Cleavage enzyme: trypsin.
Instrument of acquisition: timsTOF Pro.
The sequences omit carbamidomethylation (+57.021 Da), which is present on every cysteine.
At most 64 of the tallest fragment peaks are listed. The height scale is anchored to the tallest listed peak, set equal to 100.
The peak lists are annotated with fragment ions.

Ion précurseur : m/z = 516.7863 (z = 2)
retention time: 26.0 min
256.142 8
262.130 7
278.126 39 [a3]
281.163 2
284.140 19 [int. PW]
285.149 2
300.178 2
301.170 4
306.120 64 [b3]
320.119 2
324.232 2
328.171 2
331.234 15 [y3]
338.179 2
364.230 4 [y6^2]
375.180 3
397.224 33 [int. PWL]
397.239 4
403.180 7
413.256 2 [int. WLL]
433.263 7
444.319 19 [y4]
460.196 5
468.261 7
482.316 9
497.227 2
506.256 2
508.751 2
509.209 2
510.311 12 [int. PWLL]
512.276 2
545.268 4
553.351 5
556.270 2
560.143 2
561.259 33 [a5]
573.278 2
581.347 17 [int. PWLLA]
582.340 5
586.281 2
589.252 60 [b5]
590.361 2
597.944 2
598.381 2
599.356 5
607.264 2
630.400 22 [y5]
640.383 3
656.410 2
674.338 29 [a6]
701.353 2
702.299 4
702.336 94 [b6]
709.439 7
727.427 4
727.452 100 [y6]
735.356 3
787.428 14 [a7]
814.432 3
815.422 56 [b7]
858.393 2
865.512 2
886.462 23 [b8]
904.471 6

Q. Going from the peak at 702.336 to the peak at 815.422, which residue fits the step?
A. Peak-to-peak difference 113.086; matches leucine or isoleucine (L/I), residue mass 113.084.

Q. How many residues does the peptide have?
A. Residues: 9.

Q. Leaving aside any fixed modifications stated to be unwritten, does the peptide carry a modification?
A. Yes, it carries cyclisation to pyroglutamate on the N-terminus.

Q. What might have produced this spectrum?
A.
1) (pyro)-QGHPWLLAK, probability 0.99